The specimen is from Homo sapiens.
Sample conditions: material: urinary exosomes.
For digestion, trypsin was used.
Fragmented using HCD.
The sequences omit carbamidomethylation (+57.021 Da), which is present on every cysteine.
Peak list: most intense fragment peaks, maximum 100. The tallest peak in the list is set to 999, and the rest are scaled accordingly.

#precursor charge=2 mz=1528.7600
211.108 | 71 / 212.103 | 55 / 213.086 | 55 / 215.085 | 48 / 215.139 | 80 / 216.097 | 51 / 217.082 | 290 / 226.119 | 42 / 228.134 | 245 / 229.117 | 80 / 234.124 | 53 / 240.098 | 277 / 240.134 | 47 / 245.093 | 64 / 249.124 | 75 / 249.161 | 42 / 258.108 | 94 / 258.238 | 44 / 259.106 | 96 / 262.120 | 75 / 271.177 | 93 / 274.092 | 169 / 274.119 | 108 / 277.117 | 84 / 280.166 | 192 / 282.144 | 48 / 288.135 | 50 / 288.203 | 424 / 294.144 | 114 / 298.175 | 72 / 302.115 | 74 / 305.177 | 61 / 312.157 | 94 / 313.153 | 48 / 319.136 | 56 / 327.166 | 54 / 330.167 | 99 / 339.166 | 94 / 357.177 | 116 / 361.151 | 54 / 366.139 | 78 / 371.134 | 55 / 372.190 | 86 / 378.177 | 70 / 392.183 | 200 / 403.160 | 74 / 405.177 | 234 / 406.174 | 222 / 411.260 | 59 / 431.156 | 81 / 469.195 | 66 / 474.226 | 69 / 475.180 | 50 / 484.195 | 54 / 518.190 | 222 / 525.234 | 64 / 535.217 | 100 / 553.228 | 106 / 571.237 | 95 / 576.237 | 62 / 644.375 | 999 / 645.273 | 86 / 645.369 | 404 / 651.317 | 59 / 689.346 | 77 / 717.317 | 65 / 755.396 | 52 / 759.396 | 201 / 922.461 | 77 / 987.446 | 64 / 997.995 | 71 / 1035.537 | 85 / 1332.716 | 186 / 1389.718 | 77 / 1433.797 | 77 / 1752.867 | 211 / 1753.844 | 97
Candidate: SELSGNFEQVIVGMMTPTVLYDVQELR as its M+1 isotope - fairly confident, 85%
Modifications: none
Molecular formula: C134H215N33O44S2
Calculated mass: 3054.5042 Da
Explained intensity: 50%
Taxon: Homo sapiens
Neutral mass: 3055.505 Da (M+1 peak)
Residues the ladder does not order: S1-E2, S4-G5, N6-V12, G13-T16, P17-V19, V23-E25, L26-R27
Explained peaks: 217.082 -> b2 | 259.106 -> int SGN | 271.177 -> y2-NH3 | 280.166 -> int PTV-H2O | 288.203 -> y2 | 298.175 -> int PTV | 312.157 -> b3-H2O | 330.167 -> b3 | 339.166 -> int EQV-H2O | 357.177 -> int EQV | 372.190 -> int LSGN | 392.183 -> int LYD | 405.177 -> int FEQ | 406.174 -> int SGNF | 411.260 -> int PTVL | 474.226 -> b5 | 571.237 -> b6-NH3 | 644.375 -> y5 | 689.346 -> int PTVLYD | 717.317 -> b7-H2O | 759.396 -> y6 | 922.461 -> y7 | 1035.537 -> y8 | 1332.716 -> y11 | 1752.867 -> y15